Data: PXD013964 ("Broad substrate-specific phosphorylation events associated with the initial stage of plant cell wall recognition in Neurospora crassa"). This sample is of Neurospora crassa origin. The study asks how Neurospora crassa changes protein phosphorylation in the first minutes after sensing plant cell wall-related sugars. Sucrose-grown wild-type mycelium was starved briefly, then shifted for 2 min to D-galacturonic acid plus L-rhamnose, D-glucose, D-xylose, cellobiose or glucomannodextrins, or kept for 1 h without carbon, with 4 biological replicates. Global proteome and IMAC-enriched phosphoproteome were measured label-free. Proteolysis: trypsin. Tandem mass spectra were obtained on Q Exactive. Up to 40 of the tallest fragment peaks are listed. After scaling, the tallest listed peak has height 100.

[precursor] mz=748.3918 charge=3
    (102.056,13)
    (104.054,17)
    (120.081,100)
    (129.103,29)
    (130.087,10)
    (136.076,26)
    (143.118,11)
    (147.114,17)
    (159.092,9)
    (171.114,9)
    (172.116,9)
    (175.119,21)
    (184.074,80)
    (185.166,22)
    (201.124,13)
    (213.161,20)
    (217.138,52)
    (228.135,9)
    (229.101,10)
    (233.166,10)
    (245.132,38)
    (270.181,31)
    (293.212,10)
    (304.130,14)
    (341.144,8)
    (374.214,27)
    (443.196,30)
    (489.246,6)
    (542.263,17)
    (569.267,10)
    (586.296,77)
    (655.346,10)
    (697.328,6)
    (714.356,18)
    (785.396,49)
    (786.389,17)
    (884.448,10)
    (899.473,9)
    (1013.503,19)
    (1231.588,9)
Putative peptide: unknown
Measured neutral mass: 2242.154 Da